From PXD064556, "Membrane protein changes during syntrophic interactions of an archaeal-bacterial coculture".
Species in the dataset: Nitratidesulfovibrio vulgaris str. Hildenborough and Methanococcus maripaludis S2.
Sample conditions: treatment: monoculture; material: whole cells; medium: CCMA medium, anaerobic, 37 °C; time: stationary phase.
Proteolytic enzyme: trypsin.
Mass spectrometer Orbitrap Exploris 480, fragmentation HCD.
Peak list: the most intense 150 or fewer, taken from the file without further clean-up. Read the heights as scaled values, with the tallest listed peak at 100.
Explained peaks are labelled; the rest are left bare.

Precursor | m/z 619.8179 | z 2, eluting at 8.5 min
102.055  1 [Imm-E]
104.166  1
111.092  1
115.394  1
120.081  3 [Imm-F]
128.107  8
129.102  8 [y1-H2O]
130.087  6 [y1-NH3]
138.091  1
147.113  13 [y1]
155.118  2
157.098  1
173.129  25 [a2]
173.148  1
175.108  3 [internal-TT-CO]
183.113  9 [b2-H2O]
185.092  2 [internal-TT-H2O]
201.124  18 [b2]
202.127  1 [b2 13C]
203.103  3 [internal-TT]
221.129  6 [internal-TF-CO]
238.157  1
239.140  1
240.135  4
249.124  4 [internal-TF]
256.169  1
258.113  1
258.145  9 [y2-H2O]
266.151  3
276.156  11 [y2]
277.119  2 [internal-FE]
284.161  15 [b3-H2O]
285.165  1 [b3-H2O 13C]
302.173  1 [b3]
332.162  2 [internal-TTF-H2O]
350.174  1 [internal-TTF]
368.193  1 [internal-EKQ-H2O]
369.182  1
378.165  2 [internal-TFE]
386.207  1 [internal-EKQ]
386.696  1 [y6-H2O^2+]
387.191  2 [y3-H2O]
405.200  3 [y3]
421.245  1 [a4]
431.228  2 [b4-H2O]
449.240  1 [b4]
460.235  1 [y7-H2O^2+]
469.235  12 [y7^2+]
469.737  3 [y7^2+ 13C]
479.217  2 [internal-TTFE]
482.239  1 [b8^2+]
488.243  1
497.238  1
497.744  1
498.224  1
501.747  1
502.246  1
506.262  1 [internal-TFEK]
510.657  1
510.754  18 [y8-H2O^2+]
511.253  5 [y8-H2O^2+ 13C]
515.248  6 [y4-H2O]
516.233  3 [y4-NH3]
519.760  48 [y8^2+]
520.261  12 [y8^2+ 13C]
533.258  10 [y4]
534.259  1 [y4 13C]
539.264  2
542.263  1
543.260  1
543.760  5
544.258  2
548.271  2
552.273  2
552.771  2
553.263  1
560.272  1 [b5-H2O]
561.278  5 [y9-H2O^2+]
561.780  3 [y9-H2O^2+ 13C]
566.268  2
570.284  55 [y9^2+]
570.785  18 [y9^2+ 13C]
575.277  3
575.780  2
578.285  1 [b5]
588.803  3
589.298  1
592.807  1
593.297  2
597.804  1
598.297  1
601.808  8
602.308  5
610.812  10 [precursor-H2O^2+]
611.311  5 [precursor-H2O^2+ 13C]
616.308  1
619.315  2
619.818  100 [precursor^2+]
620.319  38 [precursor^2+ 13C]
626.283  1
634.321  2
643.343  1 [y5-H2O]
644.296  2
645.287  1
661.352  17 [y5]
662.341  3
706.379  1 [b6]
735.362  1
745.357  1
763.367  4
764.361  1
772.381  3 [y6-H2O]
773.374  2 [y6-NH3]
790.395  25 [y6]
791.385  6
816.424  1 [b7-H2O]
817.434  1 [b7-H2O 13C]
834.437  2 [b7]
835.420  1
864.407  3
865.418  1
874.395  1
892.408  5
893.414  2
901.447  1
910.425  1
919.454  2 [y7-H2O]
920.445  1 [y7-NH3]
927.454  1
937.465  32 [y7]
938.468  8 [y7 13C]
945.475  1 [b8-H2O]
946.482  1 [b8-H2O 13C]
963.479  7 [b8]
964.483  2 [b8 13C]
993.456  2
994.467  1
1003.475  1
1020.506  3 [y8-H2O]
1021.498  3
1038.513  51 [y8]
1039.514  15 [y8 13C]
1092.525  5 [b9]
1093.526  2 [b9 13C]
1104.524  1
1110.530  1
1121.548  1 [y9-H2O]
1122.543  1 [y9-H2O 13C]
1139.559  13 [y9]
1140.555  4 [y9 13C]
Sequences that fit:
- VTTFEKQEEK (0.99)
PTMs: none; Formula: C54H87N13O20; Theoretical neutral mass: 1237.6190 Da; Share of listed intensity explained: 85%; Bonds covered: 9 of 9; From protein: Prefoldin subunit beta (pfdB, Q6M0M5); Measured neutral mass: 1237.621 Da; Residues the ladder does not order: none